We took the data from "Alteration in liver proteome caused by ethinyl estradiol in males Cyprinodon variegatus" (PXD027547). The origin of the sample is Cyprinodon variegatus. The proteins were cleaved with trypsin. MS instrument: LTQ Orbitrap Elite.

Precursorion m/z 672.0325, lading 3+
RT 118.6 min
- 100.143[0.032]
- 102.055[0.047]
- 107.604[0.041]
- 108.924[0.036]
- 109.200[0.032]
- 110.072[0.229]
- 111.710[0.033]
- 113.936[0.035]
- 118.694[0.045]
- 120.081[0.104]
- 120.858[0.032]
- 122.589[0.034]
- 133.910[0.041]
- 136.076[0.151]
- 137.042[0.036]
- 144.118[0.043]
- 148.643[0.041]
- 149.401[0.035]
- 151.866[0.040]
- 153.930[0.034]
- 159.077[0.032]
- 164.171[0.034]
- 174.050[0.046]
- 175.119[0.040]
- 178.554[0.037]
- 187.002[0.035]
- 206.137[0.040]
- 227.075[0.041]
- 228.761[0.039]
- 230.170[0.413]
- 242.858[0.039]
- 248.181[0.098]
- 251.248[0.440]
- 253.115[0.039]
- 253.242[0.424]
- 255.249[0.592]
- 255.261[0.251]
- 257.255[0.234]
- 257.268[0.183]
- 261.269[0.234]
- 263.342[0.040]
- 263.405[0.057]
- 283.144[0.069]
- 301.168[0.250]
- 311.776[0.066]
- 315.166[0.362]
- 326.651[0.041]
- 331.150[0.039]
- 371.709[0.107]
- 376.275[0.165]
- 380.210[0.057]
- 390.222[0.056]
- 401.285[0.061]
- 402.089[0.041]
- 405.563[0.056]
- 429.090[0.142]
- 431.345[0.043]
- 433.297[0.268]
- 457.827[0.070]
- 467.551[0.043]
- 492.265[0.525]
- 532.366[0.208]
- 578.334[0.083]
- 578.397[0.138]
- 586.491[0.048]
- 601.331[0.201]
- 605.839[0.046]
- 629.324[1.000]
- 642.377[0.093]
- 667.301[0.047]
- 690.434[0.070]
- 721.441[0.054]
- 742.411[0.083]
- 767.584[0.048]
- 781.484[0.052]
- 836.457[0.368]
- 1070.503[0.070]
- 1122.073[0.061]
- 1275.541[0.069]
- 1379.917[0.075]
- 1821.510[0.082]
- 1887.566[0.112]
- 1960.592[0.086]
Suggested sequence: (tmt)-FDHIFYTGNGTVGK(tmt) [99%]
Chemical formula: C88[13C]8H142N20[15N]2O25
Monoisotopic mass: 2013.0726 Da
Error: +1.5 ppm
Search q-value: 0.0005
Order not fixed by the main ion series: F1-D2, F5-N9, G10-T11
Ion assignments:
629.324: b(3)
492.265: b(2)
230.170: cleaved tag
315.166: b(3)^2+
433.297: y(2)
110.072: immonium H
532.366: y(3)
601.331: a(3)
376.275: y(1)
136.076: immonium Y
371.709: b(4)^2+
120.081: immonium F
742.411: b(4)
690.434: y(5)